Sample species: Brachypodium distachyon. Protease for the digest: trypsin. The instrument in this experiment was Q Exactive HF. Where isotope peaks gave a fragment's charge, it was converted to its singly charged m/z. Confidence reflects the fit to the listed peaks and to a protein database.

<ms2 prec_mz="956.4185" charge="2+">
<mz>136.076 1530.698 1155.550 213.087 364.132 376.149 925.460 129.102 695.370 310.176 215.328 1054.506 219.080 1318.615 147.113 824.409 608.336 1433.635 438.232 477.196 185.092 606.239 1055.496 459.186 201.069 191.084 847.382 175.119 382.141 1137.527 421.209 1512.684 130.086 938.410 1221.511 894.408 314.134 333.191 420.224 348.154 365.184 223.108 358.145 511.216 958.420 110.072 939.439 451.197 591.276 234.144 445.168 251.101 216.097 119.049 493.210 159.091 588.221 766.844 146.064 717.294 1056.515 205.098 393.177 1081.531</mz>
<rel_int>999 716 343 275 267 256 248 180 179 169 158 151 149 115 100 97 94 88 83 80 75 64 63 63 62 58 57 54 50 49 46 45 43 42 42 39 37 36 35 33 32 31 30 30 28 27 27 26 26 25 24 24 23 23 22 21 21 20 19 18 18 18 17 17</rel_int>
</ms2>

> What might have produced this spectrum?
MSYPDYTETESGLQYK (0.99)

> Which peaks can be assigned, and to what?
147.113 = y1 | 310.176 = y2 | 438.232 = y3 | 608.336 = y5 | 695.370 = y6 | 824.409 = y7 | 925.460 = y8 | 1054.506 = y9 | 1155.550 = y10 | 1318.615 = y11 | 1433.635 = y12 | 1530.698 = y13 | 847.382 = y14^2+ | 219.080 = b2 | 382.141 = b3 | 129.102 = y1-18 | 130.086 = y1-17 | 420.224 = y3-18 | 421.209 = y3-17 | 1137.527 = y10-18 | 1512.684 = y13-18 | 201.069 = b2-18 | 364.132 = b3-18 | 191.084 = a2 | 185.092 = int(PD-28) | 213.087 = int(PD) | 223.108 = int(SY-28) | 251.101 = int(SY) | 348.154 = int(SYP) | 376.149 = int(YPD) | 477.196 = int(PDYT) | 606.239 = int(PDYTE) | 136.076 = Imm-Y

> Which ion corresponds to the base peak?
m/z 136.076 is Imm-Y: the immonium ion of tyrosine.

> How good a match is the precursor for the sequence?
The mass error is -1.0 ppm, as the calculated m/z is 956.4195.

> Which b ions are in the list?
b2 and b3.

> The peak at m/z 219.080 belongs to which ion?
The ion b2 gives the peak at m/z 219.080; it corresponds to the first 2 residues (MS), charge 1+.